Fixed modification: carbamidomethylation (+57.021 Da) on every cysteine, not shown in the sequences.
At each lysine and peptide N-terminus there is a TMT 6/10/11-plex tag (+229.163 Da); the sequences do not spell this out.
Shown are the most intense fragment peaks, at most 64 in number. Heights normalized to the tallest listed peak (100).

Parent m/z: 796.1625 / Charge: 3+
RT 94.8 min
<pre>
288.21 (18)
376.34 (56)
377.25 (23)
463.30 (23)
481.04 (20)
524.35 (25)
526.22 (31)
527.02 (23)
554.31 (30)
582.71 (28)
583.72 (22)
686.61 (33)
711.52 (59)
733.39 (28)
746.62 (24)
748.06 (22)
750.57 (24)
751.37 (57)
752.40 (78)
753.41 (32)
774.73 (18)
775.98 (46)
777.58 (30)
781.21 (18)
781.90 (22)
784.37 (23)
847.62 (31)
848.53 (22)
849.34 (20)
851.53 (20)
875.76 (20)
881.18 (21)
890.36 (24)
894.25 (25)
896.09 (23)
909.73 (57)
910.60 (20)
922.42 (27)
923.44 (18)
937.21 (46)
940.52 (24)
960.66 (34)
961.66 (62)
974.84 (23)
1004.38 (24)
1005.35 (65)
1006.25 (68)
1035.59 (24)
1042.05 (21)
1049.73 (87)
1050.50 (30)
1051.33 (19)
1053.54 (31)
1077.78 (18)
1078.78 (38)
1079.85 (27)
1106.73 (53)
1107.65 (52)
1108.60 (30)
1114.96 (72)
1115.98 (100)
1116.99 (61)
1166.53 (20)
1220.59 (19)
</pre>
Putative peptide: FFIDTSIILFLNKK (99%)
Modifications: only the fixed ones; Calculated mass: 2385.4644 Da; Precursor mass error: +0.5 ppm; Share of listed intensity explained: 27%; Measured neutral mass: 2385.466 Da; Order taken from the database: F1-F2, T5-S6
What each peak is: 376.34 = y1+, 481.04 = y4++, 524.35 = b2+, 554.31 = y5++, 733.39 = y2+, 752.40 = b4+, 753.41 = b4+ isotope, 847.62 = y3+, 848.53 = y3+ isotope, 875.76 = y11++, 922.42 = b6-H2O+, 923.44 = b6-H2O+ isotope, 940.52 = b6+, 960.66 = y4+, 1006.25 = b13++, 1035.59 = b7-H2O+, 1053.54 = b7+, 1166.53 = b8+

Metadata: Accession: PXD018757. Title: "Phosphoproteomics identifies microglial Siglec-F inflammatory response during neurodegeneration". Derived from Mus musculus. Recorded for this sample: method: TMT labelled, phosphopeptide enrichment, LC-MS/MS. Proteins were cut into peptides with trypsin. The method of fragmentation was CID. The fragment scans are low resolution (about ±0.5 m/z).